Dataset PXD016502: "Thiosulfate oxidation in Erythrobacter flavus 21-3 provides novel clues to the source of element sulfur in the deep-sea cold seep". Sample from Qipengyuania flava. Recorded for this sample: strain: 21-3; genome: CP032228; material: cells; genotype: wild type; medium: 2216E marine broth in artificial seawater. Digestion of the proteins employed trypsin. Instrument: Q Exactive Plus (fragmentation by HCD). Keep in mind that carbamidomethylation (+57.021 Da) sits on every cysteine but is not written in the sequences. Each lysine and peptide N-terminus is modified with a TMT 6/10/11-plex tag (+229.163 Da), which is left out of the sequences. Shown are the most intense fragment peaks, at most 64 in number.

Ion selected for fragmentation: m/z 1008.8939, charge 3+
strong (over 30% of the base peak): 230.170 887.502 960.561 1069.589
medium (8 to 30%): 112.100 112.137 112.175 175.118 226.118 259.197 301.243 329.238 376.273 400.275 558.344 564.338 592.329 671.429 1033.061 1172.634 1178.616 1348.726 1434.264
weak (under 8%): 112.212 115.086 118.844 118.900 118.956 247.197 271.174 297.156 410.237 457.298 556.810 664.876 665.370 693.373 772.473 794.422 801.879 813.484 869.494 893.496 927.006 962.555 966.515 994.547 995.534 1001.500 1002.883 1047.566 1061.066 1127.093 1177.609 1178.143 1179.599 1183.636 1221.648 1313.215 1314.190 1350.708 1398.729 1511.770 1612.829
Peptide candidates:
1. VAGTLTDPQALVTAERPDFGIGLANLR [99%]
Modified residues: only the fixed ones
Formula: C131[13C]4H223N36[15N]O41
Precursor mass error: -0.3 ppm
Matched intensity: 68%
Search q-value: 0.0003
Observed mass: 3023.660 Da
Order not fixed by the main ion series: P8-A10, L11-E15, P17-D18, G20-L26
Peak labels: 175.12 is y1+; 226.12 is int. PQ; 230.17 is tag ion; 271.17 is y2-NH3+; 297.16 is int. PQA; 301.24 is a1+; 329.24 is b1+; 400.28 is b2+; 410.24 is int. PQAL; 457.30 is b3+; 558.34 is b4+; 664.88 is y12++; 671.43 is b5+; 772.47 is b6+; 813.48 is y8+; 869.49 is b7-H2O+; 887.50 is b7+; 927.01 is b16++; 960.56 is y9+; 1002.88 is parent-H2O+++; 1033.06 is b18++; 1061.07 is y20-NH3++; 1069.59 is y20++; 1127.09 is y21++; 1172.63 is y11+; 1177.61 is y22++; 1183.64 is b10+; 1313.22 is y25++; 1348.73 is y26++; 1511.77 is y14-NH3+; 1612.83 is y15-NH3+